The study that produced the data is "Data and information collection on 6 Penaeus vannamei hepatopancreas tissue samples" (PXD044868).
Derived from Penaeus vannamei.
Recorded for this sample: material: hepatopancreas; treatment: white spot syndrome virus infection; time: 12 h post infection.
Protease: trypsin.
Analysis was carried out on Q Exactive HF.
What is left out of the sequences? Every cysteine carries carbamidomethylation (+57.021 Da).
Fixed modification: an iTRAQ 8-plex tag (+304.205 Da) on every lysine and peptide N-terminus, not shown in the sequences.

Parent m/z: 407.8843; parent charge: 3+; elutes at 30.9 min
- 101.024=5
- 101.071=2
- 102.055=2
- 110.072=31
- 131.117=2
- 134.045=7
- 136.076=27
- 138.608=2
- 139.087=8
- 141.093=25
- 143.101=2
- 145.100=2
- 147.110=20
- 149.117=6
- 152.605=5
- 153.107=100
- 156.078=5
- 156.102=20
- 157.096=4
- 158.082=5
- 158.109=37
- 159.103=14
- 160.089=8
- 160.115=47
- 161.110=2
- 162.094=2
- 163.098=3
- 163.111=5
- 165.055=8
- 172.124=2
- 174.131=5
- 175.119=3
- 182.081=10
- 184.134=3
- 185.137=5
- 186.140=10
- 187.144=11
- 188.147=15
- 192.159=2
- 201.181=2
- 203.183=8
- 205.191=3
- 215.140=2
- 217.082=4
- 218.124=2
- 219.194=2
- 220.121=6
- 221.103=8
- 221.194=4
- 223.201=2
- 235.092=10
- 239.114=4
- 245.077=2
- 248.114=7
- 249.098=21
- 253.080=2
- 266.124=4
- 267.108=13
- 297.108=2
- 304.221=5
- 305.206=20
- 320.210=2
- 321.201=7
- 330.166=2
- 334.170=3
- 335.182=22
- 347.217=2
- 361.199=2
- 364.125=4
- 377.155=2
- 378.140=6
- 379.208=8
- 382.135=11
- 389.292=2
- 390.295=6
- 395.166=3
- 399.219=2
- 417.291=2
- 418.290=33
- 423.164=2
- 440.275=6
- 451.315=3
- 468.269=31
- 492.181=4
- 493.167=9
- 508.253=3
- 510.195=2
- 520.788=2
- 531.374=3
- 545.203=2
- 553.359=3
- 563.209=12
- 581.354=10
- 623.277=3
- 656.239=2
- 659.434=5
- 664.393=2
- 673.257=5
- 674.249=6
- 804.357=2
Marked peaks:
b1	418.290
H immonium	110.072
Y immonium	136.076
y4	563.209
y1	182.081
y5-NH3	674.249
a1	390.295
y5-H2O	673.257
b3	659.434
b2	531.374
y6	804.357
E immonium	102.055
y2	297.108
y4-H2O	545.203
Q immonium	101.071
b6++	520.788
Rank 1: IIQHEDY
Reliability: about even, 45%
Observed mass: 1220.631 Da